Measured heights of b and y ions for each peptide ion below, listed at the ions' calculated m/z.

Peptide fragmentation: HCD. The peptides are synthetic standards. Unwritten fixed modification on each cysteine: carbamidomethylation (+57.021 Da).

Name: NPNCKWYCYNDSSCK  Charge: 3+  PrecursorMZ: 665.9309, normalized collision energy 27
147.113 / 15 (y1); 212.103 / 24 (b2); 307.143 / 15 (y2); 326.146 / 5 (b3); 394.175 / 15 (y3); 400.679 / 5 (b6^2); 437.174 / 5 (y7^2); 481.208 / 54 (y4);
482.211 / 15 (b7^2); 486.177 / 5 (b4); 517.189 / 27 (y8^2); 562.226 / 12 (b8^2); 596.234 / 61 (y5); 598.721 / 22 (y9^2); 614.271 / 5 (b5); 643.758 / 5 (b9^2);
710.277 / 100 (y6); 755.808 / 24 (y11^2); 758.293 / 5 (b11^2); 800.351 / 5 (b6); 835.823 / 54 (y12^2); 873.341 / 95 (y7); 892.845 / 71 (y13^2); 941.371 / 20 (y14^2);
963.414 / 5 (b7); 1033.371 / 59 (y8); 1123.445 / 5 (b8); 1196.435 / 20 (y9)

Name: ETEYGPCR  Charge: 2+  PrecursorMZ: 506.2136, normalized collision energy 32
175.119 / 9 (y1); 231.098 / 8 (b2); 245.116 / 6 (y4^2); 326.647 / 6 (y5^2); 335.150 / 4 (y2); 360.140 / 3 (b3); 432.202 / 32 (y3); 489.224 / 100 (y4);
652.287 / 56 (y5); 781.330 / 26 (y6); 882.377 / 3 (y7)

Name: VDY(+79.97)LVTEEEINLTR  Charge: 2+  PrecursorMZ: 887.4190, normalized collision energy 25
175.119 / 3 (y1); 276.167 / 8 (y2); 389.251 / 3 (y3); 458.132 / 38 (b3); 503.294 / 19 (y4); 571.216 / 57 (b4); 616.378 / 9 (y5); 670.285 / 21 (b5);
745.420 / 15 (y6); 771.332 / 3 (b6); 874.463 / 25 (y7); 900.375 / 2 (b7); 1003.505 / 25 (y8); 1104.553 / 100 (y9); 1203.622 / 36 (y10); 1271.544 / 2 (b10);
1316.706 / 10 (y11)

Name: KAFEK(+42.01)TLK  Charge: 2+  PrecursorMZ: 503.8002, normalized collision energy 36
147.113 / 41 (y1); 200.139 / 11 (b2); 260.197 / 18 (y2); 347.208 / 2 (b3); 361.245 / 27 (y3); 404.234 / 2 (y6^2); 476.250 / 9 (b4); 531.350 / 32 (y4);
646.356 / 6 (b5); 660.393 / 27 (y5); 747.404 / 11 (b6); 807.461 / 83 (y6); 860.488 / 14 (b7); 878.498 / 100 (y7)

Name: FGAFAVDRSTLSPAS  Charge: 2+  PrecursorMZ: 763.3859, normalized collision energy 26
177.087 / 2 (y2); 205.097 / 8 (b2); 274.140 / 100 (y3); 276.134 / 17 (b3); 361.172 / 34 (y4); 423.203 / 4 (b4); 474.256 / 1 (y5); 494.240 / 5 (b5);
583.304 / 1 (b11^2); 593.308 / 3 (b6); 626.820 / 5 (b12^2); 675.346 / 6 (b13^2); 710.865 / 6 (b14^2); 818.437 / 2 (y8); 864.436 / 2 (b8); 933.464 / 11 (y9);
951.468 / 2 (b9); 1032.532 / 12 (y10); 1052.516 / 4 (b10); 1103.569 / 12 (y11); 1165.600 / 23 (b11); 1250.638 / 4 (y12); 1252.632 / 50 (b12)

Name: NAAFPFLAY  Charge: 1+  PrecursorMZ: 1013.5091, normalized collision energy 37
182.081 / 10 (y1); 186.087 / 100 (b2); 253.118 / 13 (y2); 257.124 / 93 (b3); 366.202 / 3 (y3); 404.193 / 4 (b4); 501.246 / 4 (b5); 610.324 / 4 (y5)

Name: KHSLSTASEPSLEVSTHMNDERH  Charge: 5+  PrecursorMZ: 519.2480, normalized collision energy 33
156.077 / 65 (y1); 185.108 / 1 (b5^3); 221.114 / 5 (y3^2); 266.161 / 7 (b2); 312.178 / 8 (y2); 327.682 / 2 (b6^2); 353.193 / 7 (b3); 363.201 / 6 (b7^2);
375.856 / 2 (b11^3); 376.161 / 2 (y9^3); 401.169 / 11 (y6^2); 406.717 / 10 (b8^2); 409.184 / 6 (y10^3); 441.220 / 34 (y3); 452.198 / 2 (y11^3); 466.277 / 9 (b4);
469.698 / 36 (y7^2); 471.238 / 43 (b9^2); 518.904 / 100 (y13^3); 519.764 / 20 (b10^2); 520.222 / 16 (y8^2); 551.255 / 19 (y14^3); 553.309 / 3 (b5); 556.247 / 7 (y4);
563.280 / 19 (b11^2); 563.738 / 51 (y9^2); 613.273 / 52 (y10^2); 619.822 / 4 (b12^2); 654.357 / 4 (b6); 670.290 / 20 (y5); 677.794 / 38 (y11^2); 684.344 / 3 (b13^2);
725.394 / 10 (b7); 734.336 / 16 (y12^2); 777.852 / 10 (y13^2); 801.331 / 22 (y6); 812.426 / 7 (b8); 826.378 / 5 (y14^2); 938.390 / 8 (y7); 941.469 / 17 (b9);
1039.437 / 2 (y8); 1126.469 / 5 (y9)

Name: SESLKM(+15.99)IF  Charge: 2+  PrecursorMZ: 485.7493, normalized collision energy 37
166.086 / 100 (y1); 217.082 / 93 (b2); 279.170 / 9 (y2); 304.114 / 27 (b3); 417.198 / 16 (b4); 426.206 / 13 (y3); 545.293 / 17 (b5); 554.301 / 27 (y4);
667.385 / 3 (y5); 692.328 / 57 (b6); 754.417 / 10 (y6); 805.412 / 10 (b7)

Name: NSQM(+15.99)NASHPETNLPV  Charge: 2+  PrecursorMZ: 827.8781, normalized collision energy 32
202.082 / 2 (b2); 215.139 / 100 (y2); 328.223 / 4 (y3); 330.141 / 3 (b3); 477.176 / 2 (b4); 556.725 / 1 (b10^2); 607.249 / 3 (b11^2); 662.256 / 1 (b6);
664.270 / 4 (b12^2); 720.812 / 1 (b13^2); 769.409 / 1 (y7); 886.347 / 9 (b8); 1112.443 / 2 (b10); 1327.533 / 7 (b12); 1440.617 / 12 (b13)

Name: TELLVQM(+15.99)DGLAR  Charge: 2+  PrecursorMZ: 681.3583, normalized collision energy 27
175.119 / 8 (y1); 231.098 / 78 (b2); 246.156 / 5 (y2); 344.182 / 84 (b3); 403.695 / 4 (y7^2); 416.262 / 9 (y4); 453.229 / 10 (y8^2); 457.266 / 32 (b4);
509.771 / 14 (y9^2); 531.289 / 12 (y5); 556.334 / 15 (b5); 566.313 / 36 (y10^2); 678.324 / 29 (y6); 806.383 / 100 (y7); 905.451 / 91 (y8); 1018.535 / 44 (y9);
1131.619 / 22 (y10)

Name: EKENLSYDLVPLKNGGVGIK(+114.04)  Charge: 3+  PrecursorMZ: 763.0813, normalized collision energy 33
258.145 / 5 (b2); 261.156 / 100 (y1); 374.240 / 16 (y2); 387.187 / 6 (b3); 431.261 / 17 (y3); 490.222 / 4 (b8^2); 501.230 / 3 (b4); 530.330 / 6 (y4);
548.827 / 23 (y10^2); 587.351 / 4 (y5); 596.298 / 9 (b10^2); 614.314 / 7 (b5); 644.373 / 8 (y6); 701.346 / 4 (b6); 758.416 / 6 (y7); 864.410 / 3 (b7);
886.510 / 11 (y8); 894.007 / 1 (y16^2); 957.502 / 1 (b18^2); 979.437 / 31 (b8); 999.595 / 5 (y9); 1014.044 / 1 (b19^2); 1092.521 / 16 (b9); 1096.647 / 58 (y10);
1191.589 / 10 (b10); 1195.716 / 2 (y11); 1423.827 / 1 (y13)